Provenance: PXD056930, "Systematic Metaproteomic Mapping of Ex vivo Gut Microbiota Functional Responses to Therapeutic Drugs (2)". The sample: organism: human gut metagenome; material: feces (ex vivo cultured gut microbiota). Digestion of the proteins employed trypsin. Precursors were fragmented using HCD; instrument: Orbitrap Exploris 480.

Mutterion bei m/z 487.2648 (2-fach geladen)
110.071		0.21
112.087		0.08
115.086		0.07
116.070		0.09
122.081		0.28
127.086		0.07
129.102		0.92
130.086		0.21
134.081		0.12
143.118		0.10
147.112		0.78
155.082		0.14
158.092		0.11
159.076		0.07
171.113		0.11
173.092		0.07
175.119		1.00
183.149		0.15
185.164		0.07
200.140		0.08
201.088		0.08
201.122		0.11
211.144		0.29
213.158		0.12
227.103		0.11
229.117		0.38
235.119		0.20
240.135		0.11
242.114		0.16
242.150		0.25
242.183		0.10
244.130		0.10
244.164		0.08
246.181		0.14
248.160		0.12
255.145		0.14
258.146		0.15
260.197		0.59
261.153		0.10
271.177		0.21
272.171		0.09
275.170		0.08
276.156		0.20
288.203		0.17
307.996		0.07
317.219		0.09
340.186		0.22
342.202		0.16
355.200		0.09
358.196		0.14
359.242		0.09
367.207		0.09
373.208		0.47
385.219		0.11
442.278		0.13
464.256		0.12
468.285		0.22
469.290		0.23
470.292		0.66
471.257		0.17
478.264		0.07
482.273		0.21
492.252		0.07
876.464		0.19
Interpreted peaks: [(129.10, "y1-H2O"), (147.11, "y1"), (130.09, "y1-NH3"), (110.07, "imm. H"), (482.27, "y4"), (876.46, "y8"), (242.11, "b3"), (258.15, "internal GSI"), (358.20, "y6-NH3(2+)"), (155.08, "b2"), (248.16, "y2"), (464.26, "y4-H2O"), (240.14, "internal GSI-H2O"), (385.22, "y3"), (355.20, "b4"), (367.21, "y3-H2O"), (127.09, "a2"), (478.26, "precursor-H2O(2+)"), (492.25, "b5")]
Possible sequences:
1. PGSIHPHTK (prob. 99%)
PTMs: none; Chemical formula: C43H68N14O12; Bonds covered: 8 of 8; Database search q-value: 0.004; Observed mass: 972.515 Da